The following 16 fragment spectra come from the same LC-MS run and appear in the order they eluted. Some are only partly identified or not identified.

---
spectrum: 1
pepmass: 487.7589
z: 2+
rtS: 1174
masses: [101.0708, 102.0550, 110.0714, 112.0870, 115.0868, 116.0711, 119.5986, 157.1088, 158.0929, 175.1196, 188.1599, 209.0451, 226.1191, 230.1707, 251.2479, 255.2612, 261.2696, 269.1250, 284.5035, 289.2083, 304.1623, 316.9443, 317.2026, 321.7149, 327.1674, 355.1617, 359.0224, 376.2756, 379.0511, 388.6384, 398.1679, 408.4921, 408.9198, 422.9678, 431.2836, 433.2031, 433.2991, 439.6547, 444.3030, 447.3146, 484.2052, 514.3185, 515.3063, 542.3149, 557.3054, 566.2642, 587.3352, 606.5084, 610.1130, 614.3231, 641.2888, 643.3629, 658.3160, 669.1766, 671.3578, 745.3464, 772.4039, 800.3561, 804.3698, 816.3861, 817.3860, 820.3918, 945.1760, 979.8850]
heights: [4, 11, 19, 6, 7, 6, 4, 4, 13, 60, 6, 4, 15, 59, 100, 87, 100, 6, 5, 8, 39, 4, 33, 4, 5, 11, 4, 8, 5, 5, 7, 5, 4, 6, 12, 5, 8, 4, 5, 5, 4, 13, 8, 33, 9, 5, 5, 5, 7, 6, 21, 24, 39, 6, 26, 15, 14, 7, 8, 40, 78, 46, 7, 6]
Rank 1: none found

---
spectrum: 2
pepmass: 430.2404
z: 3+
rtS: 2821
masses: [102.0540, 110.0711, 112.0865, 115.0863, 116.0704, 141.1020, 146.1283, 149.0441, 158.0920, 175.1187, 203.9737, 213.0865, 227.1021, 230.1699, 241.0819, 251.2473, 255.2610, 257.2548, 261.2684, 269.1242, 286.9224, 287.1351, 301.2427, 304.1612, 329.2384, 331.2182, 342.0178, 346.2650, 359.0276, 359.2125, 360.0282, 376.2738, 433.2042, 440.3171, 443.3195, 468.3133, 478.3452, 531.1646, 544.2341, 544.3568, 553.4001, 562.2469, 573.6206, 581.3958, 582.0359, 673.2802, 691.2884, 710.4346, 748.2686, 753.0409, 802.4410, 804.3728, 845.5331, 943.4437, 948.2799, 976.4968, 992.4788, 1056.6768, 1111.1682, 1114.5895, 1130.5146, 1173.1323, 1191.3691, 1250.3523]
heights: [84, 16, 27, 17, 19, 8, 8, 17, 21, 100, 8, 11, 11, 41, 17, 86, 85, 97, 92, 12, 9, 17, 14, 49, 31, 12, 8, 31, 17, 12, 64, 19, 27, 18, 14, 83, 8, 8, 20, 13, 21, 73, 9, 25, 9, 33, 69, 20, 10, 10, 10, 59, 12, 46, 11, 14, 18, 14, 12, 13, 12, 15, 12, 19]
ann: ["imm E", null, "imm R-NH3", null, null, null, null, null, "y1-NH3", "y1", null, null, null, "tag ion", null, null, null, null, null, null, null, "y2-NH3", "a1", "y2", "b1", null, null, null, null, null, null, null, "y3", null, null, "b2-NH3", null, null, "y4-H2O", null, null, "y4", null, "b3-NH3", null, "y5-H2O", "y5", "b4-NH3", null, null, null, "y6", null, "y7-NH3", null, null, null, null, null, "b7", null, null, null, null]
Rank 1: [TMT6plex]-VRLEEEER
Est. probability: 0.99
Close rivals: -
Modified residues: a TMT 6/10/11-plex tag on the N-terminus; Error: +0.6 ppm

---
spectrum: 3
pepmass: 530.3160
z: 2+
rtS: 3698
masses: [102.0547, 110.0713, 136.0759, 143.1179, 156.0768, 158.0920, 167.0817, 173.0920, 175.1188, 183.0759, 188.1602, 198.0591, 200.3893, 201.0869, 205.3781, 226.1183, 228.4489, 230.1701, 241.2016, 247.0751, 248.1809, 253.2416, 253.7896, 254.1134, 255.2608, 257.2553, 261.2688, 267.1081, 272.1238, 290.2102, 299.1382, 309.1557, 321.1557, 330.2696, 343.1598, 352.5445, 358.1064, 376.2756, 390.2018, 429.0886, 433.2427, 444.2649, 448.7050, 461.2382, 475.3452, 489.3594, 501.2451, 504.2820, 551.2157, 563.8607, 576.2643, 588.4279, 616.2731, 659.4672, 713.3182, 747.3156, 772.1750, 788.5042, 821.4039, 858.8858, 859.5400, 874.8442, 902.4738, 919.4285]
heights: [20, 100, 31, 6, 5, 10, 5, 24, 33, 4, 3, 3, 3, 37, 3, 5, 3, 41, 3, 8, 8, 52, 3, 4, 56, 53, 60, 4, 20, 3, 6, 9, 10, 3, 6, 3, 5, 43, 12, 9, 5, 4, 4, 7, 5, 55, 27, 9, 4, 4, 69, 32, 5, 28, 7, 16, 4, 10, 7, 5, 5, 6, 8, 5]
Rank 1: unknown

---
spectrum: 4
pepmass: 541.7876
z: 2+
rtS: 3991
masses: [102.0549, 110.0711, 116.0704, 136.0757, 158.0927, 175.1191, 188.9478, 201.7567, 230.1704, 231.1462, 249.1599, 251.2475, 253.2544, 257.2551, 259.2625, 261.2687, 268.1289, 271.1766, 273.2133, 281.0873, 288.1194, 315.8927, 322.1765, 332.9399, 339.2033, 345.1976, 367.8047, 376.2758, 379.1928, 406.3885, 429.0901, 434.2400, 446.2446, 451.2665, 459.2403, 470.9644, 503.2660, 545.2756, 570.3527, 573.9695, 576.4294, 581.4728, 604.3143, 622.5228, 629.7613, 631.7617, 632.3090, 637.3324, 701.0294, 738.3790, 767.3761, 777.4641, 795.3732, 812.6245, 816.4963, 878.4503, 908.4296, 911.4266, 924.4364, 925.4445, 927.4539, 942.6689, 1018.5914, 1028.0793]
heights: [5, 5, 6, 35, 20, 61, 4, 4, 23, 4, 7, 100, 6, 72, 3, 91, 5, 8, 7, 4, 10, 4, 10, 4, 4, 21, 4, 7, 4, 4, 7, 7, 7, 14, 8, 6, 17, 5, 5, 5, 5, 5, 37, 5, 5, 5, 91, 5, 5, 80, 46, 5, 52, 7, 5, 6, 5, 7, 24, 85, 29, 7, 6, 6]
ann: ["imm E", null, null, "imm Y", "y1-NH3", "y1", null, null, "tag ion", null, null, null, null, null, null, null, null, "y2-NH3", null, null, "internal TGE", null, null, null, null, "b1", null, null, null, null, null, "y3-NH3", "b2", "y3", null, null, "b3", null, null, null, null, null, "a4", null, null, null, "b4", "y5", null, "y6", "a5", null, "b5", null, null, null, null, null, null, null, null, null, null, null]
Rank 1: [TMT6plex]-DTGEYLR
Est. probability: 0.80
Close rivals: -

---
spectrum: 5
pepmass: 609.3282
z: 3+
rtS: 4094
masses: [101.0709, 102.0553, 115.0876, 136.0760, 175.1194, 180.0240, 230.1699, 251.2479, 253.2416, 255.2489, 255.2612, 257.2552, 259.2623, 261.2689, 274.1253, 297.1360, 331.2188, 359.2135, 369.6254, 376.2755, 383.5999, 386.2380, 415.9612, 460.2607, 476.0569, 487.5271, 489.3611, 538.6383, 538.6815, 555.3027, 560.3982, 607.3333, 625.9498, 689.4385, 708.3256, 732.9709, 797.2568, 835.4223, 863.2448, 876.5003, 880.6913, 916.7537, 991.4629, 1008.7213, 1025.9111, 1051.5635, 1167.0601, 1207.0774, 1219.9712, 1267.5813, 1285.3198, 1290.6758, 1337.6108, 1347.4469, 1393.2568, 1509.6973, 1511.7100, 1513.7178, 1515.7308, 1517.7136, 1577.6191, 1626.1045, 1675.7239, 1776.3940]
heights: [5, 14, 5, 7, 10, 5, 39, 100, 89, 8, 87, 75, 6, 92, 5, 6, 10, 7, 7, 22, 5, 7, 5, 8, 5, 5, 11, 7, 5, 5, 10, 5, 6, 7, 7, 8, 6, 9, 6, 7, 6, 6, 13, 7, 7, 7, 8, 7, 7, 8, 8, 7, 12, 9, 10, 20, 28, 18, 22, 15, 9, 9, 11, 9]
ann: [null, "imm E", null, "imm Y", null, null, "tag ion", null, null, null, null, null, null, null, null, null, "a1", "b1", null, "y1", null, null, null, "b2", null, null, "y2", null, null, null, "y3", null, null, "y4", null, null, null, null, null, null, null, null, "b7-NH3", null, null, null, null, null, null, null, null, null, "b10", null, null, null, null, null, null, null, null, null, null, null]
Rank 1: [TMT6plex]-ETYDRGGEEAIK[TMT6plex]
Est. probability: 0.85
Close rivals: -
Modified residues: a TMT 6/10/11-plex tag on the N-terminus and a TMT 6/10/11-plex tag on K12; Error: +0.2 ppm

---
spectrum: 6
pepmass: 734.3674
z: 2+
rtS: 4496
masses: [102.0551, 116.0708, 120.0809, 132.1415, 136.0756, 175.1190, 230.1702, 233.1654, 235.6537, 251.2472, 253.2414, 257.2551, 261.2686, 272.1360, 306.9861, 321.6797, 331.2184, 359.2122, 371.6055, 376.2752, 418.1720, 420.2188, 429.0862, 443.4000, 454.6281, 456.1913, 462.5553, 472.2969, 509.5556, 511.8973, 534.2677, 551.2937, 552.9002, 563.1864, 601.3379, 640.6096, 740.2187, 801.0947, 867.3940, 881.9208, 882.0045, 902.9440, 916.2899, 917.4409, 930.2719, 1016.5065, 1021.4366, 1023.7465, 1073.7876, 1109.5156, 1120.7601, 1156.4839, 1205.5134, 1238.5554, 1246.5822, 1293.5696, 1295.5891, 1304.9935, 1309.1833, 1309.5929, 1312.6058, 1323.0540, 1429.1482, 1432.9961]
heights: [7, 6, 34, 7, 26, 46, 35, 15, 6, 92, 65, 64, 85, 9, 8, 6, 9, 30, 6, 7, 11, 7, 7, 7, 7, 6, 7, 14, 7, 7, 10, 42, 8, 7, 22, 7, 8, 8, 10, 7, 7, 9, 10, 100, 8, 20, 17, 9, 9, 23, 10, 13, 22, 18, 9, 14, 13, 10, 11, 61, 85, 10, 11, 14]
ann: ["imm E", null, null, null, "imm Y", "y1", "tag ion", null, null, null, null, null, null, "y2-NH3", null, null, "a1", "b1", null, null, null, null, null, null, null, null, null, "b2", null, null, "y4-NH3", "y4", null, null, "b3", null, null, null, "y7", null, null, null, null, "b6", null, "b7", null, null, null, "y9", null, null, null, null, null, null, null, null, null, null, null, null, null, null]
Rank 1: [TMT6plex]-ELENSDVYNR
Est. probability: 0.75
Close rivals: -

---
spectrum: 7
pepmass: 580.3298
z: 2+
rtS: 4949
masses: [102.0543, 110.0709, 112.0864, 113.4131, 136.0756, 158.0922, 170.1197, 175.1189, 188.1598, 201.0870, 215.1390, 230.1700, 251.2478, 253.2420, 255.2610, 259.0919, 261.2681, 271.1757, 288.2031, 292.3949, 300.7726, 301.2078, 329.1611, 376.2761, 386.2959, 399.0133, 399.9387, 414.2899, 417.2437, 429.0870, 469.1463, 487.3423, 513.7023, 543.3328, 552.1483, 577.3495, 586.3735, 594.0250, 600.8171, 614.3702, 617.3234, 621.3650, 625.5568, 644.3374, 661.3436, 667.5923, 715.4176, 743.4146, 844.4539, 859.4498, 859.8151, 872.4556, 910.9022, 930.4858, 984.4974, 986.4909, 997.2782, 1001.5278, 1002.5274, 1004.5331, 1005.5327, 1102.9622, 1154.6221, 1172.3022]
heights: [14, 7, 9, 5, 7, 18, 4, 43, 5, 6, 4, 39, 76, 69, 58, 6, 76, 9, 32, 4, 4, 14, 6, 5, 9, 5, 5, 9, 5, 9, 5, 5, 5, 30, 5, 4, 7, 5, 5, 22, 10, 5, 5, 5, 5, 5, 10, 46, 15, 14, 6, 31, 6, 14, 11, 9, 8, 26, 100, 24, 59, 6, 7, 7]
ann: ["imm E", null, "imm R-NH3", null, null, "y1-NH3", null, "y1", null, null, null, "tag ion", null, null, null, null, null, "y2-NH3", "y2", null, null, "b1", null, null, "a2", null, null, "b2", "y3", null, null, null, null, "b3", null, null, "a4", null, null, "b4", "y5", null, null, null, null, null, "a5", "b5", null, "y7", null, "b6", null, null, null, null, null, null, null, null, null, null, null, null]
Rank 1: [TMT6plex]-AIEAEELR
Est. probability: 0.95
Close rivals: -
Modified residues: a TMT 6/10/11-plex tag on the N-terminus; Error: +0.3 ppm

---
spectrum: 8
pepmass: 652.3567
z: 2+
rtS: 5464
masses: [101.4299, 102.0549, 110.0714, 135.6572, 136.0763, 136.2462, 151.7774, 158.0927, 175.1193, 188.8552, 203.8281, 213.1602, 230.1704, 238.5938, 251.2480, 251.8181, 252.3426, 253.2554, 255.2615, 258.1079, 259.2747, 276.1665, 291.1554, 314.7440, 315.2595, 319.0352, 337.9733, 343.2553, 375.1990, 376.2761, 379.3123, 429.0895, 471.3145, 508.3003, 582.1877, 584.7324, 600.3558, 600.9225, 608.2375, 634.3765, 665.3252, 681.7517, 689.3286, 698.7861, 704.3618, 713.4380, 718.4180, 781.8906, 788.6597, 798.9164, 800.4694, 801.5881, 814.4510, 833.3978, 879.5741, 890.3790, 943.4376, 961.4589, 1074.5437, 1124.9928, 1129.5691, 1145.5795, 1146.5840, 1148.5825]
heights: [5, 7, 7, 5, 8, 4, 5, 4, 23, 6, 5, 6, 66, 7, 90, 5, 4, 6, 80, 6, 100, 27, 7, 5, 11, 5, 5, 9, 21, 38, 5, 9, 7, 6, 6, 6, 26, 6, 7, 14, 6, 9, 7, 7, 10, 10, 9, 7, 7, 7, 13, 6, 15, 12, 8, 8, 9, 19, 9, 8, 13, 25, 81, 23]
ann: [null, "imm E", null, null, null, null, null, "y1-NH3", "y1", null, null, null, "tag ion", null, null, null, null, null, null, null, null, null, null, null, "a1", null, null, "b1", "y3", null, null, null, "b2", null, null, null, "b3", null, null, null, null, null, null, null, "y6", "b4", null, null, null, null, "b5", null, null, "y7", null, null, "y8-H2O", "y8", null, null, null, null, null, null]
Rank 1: [TMT6plex]-IQELSEAER
Est. probability: 0.90
Close rivals: -
Modified residues: a TMT 6/10/11-plex tag on the N-terminus; Error: +0.5 ppm

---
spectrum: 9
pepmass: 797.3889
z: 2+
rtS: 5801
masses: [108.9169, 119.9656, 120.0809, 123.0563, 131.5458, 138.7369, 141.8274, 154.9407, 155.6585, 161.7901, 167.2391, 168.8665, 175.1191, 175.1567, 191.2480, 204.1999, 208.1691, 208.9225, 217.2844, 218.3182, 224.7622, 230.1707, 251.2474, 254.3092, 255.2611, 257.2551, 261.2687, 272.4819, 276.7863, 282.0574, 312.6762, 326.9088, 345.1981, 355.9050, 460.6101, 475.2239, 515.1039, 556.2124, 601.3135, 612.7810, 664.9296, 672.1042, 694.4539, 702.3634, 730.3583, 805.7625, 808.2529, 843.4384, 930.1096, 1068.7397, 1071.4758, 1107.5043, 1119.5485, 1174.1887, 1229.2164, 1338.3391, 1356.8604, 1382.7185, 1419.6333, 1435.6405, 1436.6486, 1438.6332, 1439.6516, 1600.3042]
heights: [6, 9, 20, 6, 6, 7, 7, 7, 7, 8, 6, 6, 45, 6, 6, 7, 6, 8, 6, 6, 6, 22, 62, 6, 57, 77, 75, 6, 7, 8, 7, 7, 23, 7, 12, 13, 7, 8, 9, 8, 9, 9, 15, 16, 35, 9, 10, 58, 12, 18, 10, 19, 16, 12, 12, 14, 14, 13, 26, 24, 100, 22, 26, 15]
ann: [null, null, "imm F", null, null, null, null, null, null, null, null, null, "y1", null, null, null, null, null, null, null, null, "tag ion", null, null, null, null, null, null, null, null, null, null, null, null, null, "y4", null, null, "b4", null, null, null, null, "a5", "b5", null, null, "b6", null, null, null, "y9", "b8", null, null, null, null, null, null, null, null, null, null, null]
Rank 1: [TMT6plex]-GAENELFEANDR
Est. probability: 0.85
Close rivals: -
Modified residues: a TMT 6/10/11-plex tag on the N-terminus; Error: -0.1 ppm

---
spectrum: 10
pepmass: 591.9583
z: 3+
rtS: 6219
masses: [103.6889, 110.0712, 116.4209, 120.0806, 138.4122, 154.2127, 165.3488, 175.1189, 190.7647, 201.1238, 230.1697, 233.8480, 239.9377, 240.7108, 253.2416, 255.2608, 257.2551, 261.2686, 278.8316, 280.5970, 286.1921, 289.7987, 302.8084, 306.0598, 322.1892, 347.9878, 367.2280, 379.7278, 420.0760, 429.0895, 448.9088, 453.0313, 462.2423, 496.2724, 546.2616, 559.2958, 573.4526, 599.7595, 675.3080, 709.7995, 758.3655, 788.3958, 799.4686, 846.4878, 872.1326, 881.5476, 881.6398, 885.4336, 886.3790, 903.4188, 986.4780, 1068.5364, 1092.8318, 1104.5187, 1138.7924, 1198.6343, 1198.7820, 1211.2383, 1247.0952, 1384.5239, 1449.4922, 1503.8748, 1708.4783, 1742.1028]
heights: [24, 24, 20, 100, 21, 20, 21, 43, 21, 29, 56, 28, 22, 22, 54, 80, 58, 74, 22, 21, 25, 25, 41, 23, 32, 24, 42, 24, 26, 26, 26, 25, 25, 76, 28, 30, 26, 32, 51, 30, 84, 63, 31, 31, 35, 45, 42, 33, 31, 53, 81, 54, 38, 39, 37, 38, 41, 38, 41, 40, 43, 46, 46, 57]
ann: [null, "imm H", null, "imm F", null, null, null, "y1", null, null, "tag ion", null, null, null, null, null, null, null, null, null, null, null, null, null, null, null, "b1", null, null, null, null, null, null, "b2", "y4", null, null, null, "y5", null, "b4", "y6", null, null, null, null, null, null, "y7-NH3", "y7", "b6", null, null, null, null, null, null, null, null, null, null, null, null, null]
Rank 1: [TMT6plex]-HEFDLDIEEQNR
Est. probability: 0.99
Close rivals: -
Modified residues: a TMT 6/10/11-plex tag on the N-terminus; Error: -0.1 ppm

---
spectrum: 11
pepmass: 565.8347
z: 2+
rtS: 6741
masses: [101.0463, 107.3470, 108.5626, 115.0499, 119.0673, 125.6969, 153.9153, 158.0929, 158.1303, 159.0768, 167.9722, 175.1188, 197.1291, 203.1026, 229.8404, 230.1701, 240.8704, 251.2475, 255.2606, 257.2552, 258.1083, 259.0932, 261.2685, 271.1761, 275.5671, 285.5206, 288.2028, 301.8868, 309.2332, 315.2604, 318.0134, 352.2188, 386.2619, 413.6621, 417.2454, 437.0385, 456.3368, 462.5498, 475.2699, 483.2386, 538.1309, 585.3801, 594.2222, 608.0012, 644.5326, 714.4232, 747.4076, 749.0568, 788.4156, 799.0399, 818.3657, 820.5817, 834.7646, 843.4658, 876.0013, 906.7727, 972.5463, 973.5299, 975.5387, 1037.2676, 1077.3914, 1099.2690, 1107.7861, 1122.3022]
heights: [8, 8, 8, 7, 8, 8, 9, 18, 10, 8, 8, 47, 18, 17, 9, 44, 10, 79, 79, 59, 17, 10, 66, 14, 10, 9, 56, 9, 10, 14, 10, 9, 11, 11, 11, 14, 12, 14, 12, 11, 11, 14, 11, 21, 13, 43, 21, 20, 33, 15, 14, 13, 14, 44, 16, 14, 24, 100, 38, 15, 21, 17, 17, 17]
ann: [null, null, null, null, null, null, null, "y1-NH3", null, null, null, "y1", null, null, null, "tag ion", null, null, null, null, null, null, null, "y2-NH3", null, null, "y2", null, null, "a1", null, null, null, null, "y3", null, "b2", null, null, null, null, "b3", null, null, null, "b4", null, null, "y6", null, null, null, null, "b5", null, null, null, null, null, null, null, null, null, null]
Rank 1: [TMT6plex]-ILEEELR
Est. probability: 0.85
Close rivals: -
Modified residues: a TMT 6/10/11-plex tag on the N-terminus; Error: +0.2 ppm

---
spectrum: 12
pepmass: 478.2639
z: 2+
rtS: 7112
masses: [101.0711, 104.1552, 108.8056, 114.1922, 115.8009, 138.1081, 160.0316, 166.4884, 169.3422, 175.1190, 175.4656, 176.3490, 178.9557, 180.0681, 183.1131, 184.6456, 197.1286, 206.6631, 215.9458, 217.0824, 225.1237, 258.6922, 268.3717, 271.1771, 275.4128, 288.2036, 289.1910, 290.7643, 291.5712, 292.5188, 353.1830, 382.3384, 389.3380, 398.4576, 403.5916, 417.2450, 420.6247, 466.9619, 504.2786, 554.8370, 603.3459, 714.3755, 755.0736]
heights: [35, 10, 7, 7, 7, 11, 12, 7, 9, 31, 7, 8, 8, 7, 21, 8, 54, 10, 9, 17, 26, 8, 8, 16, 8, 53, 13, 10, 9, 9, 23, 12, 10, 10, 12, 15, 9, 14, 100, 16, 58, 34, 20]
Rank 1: no peptide assigned

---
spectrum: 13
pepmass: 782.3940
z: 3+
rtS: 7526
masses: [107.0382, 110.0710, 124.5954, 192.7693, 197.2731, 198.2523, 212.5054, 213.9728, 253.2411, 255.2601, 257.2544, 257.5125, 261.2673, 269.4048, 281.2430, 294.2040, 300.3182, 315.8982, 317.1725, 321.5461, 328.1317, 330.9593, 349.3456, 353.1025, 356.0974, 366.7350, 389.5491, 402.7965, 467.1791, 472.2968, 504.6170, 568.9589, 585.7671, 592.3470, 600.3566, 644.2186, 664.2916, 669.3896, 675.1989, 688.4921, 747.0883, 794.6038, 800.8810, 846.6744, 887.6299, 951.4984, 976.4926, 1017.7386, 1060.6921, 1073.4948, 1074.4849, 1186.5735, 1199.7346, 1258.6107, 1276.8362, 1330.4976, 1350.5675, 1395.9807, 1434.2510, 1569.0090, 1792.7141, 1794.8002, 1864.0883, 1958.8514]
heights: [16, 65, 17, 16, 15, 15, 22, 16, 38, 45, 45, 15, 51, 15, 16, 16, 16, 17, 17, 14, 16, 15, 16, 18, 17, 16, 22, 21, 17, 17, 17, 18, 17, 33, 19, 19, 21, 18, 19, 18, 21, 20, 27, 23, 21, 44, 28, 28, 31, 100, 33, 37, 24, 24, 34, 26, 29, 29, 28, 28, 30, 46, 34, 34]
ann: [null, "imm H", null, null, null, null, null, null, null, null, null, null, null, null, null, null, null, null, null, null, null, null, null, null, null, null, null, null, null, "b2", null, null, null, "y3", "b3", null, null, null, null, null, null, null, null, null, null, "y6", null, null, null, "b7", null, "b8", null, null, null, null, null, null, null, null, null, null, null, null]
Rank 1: [TMT6plex]-LEQENDDLAHEMVESK[TMT6plex]
Est. probability: 0.40
Close rivals: -

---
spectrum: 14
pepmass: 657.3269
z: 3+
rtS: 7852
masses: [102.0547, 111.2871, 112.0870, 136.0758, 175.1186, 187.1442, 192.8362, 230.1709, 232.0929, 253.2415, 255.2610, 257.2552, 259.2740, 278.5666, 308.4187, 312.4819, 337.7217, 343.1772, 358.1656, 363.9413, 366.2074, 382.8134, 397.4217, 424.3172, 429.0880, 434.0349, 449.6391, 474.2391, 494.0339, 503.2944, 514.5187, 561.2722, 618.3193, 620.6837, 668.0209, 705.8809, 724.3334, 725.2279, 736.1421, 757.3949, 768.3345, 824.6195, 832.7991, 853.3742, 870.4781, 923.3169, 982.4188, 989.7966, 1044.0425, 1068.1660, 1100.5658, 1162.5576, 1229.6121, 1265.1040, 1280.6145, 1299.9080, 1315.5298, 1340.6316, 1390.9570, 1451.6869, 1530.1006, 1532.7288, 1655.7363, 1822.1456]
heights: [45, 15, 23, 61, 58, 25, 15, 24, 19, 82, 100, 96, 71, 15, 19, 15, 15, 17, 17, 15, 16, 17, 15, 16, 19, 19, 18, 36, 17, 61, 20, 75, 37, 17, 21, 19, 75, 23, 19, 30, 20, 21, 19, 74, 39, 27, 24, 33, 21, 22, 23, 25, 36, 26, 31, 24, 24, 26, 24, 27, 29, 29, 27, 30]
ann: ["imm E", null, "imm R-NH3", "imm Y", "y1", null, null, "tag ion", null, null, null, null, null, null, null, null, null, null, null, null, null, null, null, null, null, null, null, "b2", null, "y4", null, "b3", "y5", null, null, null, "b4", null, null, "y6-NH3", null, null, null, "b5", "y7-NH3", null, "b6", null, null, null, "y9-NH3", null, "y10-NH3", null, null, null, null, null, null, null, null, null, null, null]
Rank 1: [TMT6plex]-EDSYEETIRDLTNR
Est. probability: 0.98
Close rivals: -
Modified residues: a TMT 6/10/11-plex tag on the N-terminus; Error: -0.1 ppm

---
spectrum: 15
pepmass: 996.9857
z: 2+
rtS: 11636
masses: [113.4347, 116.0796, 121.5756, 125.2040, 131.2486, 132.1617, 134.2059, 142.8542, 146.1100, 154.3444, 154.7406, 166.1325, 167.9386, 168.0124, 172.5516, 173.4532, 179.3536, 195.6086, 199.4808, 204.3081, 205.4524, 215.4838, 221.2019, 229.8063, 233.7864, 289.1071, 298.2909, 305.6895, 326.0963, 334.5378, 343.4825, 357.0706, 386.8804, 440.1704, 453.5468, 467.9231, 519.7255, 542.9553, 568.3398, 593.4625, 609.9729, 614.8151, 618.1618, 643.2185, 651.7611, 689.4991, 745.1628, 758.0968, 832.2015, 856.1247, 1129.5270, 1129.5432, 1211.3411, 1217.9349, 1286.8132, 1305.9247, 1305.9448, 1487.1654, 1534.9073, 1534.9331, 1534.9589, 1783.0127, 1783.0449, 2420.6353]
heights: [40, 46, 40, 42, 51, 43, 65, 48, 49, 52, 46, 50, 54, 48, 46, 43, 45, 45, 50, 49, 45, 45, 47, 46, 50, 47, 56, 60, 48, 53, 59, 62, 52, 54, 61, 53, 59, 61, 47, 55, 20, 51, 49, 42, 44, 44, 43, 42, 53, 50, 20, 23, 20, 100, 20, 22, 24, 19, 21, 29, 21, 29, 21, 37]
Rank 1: no peptide assigned

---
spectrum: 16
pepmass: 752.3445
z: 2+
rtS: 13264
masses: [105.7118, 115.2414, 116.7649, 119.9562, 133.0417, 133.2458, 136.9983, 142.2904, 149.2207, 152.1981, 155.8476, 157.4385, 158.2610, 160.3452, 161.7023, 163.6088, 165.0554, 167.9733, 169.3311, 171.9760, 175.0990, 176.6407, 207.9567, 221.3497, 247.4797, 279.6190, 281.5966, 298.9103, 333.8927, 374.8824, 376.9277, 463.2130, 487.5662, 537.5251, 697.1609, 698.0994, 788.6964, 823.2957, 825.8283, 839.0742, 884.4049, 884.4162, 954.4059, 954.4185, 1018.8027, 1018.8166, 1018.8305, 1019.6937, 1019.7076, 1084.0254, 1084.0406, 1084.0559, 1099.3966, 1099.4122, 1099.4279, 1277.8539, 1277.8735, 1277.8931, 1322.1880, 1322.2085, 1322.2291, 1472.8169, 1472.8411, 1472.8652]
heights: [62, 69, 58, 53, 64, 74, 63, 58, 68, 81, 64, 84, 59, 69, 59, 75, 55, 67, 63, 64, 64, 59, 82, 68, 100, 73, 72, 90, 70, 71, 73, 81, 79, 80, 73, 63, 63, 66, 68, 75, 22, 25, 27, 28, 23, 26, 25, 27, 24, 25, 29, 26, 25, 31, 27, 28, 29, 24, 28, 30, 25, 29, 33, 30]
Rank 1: unknown

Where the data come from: Taxon: Mytilus galloprovincialis. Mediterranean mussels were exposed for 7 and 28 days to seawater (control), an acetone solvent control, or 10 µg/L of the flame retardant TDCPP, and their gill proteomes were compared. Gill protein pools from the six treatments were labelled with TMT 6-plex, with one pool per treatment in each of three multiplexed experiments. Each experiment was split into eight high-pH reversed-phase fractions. Conditions of this sample: run type: fraction series; material: gills; mixed conditions: control, solvent control (acetone) and TDCPP 10 µg/L at 7 and 28 days; extract: high pH reversed-phase peptide fraction; fraction: fraction 1. Peptides were produced with trypsin as the protease. Measured on LTQ Orbitrap Elite.